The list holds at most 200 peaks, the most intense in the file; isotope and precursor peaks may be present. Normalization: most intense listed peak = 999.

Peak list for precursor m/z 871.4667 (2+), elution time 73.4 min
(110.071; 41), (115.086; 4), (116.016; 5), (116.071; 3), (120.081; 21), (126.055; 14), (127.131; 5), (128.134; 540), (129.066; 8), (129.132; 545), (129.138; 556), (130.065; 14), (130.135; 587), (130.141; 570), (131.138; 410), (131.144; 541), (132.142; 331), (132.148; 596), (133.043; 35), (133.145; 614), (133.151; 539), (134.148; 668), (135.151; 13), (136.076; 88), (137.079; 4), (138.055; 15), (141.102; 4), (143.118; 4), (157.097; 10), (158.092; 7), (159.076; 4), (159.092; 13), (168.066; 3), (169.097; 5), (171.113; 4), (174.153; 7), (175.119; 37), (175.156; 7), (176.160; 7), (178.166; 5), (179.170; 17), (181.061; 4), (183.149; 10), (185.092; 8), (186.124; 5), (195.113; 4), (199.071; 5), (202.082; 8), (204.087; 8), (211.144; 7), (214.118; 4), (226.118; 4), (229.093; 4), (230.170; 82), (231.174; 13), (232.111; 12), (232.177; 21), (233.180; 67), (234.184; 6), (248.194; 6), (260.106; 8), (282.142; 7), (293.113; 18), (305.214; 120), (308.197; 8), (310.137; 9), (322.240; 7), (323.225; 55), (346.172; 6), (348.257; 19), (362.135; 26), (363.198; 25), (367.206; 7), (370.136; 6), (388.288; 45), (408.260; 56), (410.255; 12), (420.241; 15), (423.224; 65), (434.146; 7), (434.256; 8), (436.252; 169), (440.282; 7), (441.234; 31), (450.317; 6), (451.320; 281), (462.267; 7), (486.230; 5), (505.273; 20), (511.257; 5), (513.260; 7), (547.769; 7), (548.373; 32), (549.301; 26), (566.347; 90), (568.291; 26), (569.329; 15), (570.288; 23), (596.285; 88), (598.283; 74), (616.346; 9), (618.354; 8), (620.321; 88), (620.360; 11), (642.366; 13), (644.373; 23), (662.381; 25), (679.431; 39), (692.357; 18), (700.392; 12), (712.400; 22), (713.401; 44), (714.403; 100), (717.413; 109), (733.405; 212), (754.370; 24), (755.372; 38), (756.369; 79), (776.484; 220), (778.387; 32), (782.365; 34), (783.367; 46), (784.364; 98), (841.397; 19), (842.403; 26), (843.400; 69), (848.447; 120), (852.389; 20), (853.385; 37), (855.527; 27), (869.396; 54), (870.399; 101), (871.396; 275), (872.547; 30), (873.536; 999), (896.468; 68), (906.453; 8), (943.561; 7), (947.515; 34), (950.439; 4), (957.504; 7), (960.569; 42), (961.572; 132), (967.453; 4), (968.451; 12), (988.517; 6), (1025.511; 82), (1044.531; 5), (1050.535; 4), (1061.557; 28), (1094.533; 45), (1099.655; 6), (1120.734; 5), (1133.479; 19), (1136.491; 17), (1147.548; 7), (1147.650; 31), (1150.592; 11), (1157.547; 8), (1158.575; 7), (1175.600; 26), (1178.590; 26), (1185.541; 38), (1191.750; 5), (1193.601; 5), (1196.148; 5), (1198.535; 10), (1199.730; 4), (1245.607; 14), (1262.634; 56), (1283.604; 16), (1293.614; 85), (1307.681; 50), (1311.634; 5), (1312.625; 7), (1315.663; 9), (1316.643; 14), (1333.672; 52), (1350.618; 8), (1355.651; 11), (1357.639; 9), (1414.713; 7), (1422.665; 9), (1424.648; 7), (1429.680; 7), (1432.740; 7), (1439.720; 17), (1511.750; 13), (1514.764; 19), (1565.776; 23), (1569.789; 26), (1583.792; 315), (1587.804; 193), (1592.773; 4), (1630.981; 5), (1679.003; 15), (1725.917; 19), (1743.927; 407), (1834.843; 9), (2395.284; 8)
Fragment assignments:
451.32  y1 +K[TMTpro]
566.35  y2 +D
679.43  y3 +L
776.48  y4 +P
873.54  y5 +P
960.57  y6 +S
436.25  b1 +[TMTpro]-M
596.29  b2 +C[Carbamidomethyl]
782.37  b3 +W
869.40  b4 +S
855.53  y5-H2O
1158.58  b7-H2O
408.26  a1
568.29  a2
754.37  a3
841.40  a4
282.14  int SPP
308.20  int PPL
423.22  int PPLD
434.15  int C[Carbamidomethyl]WS
133.04  imm C(cam)
159.09  imm W
305.21  tag ion
127.13  tag reporter
128.13  tag reporter
129.13  tag reporter
129.14  tag reporter
130.14  tag reporter
130.14  tag reporter
131.14  tag reporter
131.14  tag reporter
132.14  tag reporter
132.15  tag reporter
133.15  tag reporter
133.15  tag reporter
134.15  tag reporter
135.15  tag reporter
Putative IDs:
1) [TMTpro]-MC[Carbamidomethyl]WSPPLDK[TMTpro]: 0.99
Modified residues: a TMTpro tag on the N-terminus, carbamidomethylation on C2 and a TMTpro tag on K9
Mass error: +0.0 ppm
Matched intensity: 64%
Protein match: Glutaminase kidney isoform, mitochondrial (Gls, P13264)
Residues: 504-512
Species: Rattus norvegicus
Measured neutral mass: 1740.919 Da
Cleavage: one end was not made by the enzyme
Order not fixed by the main ion series: none

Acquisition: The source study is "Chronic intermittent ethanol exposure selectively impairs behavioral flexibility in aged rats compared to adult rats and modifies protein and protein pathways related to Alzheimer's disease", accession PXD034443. The sample was taken from Rattus norvegicus. Experimental condition: material: hippocampus; time: aged (70 weeks old at start); tmt mix: ethanol gavage and water gavage rats; fraction: 12. Protease for the digest: trypsin. The measurements were made on Q Exactive HF.